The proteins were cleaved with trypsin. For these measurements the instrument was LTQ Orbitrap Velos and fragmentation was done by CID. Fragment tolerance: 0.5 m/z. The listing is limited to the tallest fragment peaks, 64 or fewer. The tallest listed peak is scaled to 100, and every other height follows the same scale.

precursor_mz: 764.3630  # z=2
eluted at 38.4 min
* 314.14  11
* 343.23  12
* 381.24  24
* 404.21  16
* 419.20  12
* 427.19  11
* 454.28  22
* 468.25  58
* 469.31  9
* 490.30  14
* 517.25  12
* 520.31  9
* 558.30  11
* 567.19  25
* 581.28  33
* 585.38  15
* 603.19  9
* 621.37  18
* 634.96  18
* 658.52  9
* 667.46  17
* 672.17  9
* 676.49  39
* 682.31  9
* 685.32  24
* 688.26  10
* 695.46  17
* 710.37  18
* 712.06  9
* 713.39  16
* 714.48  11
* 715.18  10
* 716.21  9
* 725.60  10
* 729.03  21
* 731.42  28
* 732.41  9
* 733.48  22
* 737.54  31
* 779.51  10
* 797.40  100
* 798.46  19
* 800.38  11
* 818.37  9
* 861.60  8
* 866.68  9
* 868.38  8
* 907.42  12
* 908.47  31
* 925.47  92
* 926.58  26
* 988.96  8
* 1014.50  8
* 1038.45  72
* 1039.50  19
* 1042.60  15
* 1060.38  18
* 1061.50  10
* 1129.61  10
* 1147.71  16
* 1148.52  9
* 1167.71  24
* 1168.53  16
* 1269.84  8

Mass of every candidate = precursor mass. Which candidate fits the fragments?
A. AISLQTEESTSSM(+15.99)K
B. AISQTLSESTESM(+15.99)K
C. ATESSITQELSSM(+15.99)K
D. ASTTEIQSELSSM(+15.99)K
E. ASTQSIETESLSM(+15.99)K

D. Counting the matched b and y ions gives 6 for A, 4 for B, 8 for C, 17 for D and 8 for E.

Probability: 99%
Peak labels: [(343.23, "b4-H2O"), (381.24, "y3"), (468.25, "y4"), (469.31, "y4+i"), (490.30, "b5"), (581.28, "y5"), (585.38, "b6-H2O"), (603.19, "b6"), (634.96, "y11²⁺"), (676.49, "y12-H2O²⁺"), (685.32, "y12²⁺"), (710.37, "y6"), (713.39, "b7-H2O"), (729.03, "y13²⁺"), (731.42, "b7"), (732.41, "b7+i"), (797.40, "y7"), (798.46, "y7+i"), (800.38, "b8-H2O"), (818.37, "b8"), (907.42, "y8-H2O"), (908.47, "y8-NH3"), (925.47, "y8"), (926.58, "y8+i"), (1038.45, "y9"), (1039.50, "y9+i"), (1042.60, "b10-H2O"), (1129.61, "b11-H2O"), (1147.71, "b11"), (1148.52, "b11+i"), (1167.71, "y10"), (1168.53, "y10+i")]